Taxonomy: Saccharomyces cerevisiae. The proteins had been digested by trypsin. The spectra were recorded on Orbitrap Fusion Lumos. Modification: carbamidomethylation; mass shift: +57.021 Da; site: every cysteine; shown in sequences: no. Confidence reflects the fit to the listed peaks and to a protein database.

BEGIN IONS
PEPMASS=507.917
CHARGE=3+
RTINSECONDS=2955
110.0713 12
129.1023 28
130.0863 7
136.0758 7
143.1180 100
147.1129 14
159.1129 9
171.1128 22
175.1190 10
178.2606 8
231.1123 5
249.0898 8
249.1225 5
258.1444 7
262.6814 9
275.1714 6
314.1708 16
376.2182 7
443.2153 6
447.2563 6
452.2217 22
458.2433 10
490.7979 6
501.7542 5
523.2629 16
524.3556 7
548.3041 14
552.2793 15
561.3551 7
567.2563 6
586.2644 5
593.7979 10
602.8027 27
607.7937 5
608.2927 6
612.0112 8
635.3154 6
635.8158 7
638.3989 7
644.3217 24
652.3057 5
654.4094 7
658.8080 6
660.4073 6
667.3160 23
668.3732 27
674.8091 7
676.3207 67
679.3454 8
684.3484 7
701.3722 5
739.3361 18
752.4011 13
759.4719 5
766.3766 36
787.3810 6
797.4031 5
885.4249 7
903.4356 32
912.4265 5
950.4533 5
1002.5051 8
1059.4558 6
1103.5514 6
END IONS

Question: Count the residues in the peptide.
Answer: The peptide is 14 residues long.

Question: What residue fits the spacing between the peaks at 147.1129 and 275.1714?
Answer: It works out to 128.0585, which fits glutamine (Q) (residue mass 128.0586).

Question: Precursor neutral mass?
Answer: 1520.729 Da, i.e. (m/z − 1.00728) × 3.

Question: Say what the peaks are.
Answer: {"147.1129": "y(1) +K", "275.1714": "y(2) +Q", "376.2182": "y(3) +T", "447.2563": "y(4) +A", "548.3041": "y(5) +T", "679.3454": "y(6) +M", "766.3766": "y(7) +S", "903.4356": "y(8) +H", "452.2217": "y(8)^2+", "1002.5051": "y(9) +V", "501.7542": "y(9)^2+", "1103.5514": "y(10) +T", "552.2793": "y(10)^2+", "602.8027": "y(11)^2+ +T", "676.3207": "y(12)^2+ +M[+15.9949]", "171.1128": "b(2) +GL", "129.1023": "y(1)-H2O", "130.0863": "y(1)-NH3", "258.1444": "y(2)-NH3", "885.4249": "y(8)-H2O", "443.2153": "y(8)-H2O^2+", "593.7979": "y(11)-H2O^2+", "644.3217": "y(12)-CH4SO^2+", "667.3160": "y(12)-H2O^2+", "143.1180": "a(2)", "249.0898": "int M[+15.9949]T", "110.0713": "H immonium"}

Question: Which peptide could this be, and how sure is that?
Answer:
  GLM[+15.9949]TTVHSMTATQK [0.99]

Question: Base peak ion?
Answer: The peak at m/z 143.1180 belongs to a(2), i.e. the first 2 residues (GL), charge 1+, minus CO.

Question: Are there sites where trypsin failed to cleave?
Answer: It has none.

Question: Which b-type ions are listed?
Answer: b2.

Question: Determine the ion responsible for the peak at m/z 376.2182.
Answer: Assignment for m/z 376.2182: y(3), i.e. the last 3 residues (TQK), charge 1+.